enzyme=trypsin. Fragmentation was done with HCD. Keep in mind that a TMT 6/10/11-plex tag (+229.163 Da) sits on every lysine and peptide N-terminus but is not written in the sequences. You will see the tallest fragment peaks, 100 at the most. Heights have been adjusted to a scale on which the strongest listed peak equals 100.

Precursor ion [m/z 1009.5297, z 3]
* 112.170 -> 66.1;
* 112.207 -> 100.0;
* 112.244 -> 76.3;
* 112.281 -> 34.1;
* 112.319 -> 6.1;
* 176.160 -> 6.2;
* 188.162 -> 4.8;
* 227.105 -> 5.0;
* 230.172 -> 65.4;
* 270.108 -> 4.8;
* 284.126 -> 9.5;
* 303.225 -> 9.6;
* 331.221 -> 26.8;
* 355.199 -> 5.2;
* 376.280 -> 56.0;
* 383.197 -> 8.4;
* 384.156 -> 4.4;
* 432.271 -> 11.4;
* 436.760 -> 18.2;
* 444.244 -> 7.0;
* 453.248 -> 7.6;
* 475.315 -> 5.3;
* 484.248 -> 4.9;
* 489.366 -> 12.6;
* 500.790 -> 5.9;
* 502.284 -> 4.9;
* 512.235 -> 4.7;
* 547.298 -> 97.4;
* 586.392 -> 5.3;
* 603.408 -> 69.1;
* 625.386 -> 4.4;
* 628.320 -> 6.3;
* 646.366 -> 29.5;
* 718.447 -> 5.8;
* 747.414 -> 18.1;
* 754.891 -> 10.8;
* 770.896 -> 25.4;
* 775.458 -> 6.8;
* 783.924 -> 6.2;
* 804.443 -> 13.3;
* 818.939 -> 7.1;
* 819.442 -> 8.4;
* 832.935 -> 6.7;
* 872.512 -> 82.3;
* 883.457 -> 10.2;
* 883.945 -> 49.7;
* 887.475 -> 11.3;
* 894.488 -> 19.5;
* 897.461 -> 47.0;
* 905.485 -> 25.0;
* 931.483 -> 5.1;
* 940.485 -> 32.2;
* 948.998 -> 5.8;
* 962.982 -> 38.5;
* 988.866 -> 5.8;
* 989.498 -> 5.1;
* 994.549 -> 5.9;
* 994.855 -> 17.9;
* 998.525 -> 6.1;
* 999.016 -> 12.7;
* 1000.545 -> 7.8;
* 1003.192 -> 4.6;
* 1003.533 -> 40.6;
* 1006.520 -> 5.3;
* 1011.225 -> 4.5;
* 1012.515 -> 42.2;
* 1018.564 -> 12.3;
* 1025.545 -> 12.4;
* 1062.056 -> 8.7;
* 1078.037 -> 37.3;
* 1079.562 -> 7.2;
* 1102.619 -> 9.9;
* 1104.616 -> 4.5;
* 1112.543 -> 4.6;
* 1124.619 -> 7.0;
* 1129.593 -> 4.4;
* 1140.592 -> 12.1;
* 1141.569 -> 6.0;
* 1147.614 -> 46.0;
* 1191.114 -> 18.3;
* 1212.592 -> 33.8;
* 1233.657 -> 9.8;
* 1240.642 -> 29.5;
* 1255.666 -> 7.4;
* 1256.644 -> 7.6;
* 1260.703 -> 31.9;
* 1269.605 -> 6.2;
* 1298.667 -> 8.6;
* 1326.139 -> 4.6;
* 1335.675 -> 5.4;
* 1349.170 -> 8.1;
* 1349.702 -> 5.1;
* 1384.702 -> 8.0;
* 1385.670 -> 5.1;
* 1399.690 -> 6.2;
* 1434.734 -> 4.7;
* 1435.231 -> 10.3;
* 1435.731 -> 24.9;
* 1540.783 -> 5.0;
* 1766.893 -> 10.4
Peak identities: 376.280 (y1) | 489.366 (y2) | 603.408 (y3) | 718.447 (y4) | 775.458 (y5) | 872.512 (y6) | 436.760 (y6^2) | 502.284 (y7^2) | 1102.619 (y8) | 1233.657 (y9) | 1384.702 (y10) | 1540.783 (y12) | 770.896 (y12^2) | 1766.893 (y14) | 883.945 (y14^2) | 940.485 (y15^2) | 1140.592 (y19^2) | 1191.114 (y20^2) | 1240.642 (y21^2) | 331.221 (b1) | 432.271 (b2) | 547.298 (b3) | 646.366 (b4) | 747.414 (b5) | 804.443 (b6) | 905.485 (b7) | 1018.564 (b8) | 1147.614 (b9) | 1260.703 (b10) | 931.483 (y15-H2O^2) | 887.475 (b7-H2O) | 1129.593 (b9-H2O) | 303.225 (a1) | 1003.533 (p-H2O^3) | 227.105 (int PE) | 284.126 (int PEG) | 383.197 (int PEGV) | 384.156 (int PGDN) | 230.172 (cleaved tag)
Assignment: TTDVTGTIELPEGVEMVMPGDNIK plus a sodium ion in place of a proton (+21.982 Da), site not determined, probability 90%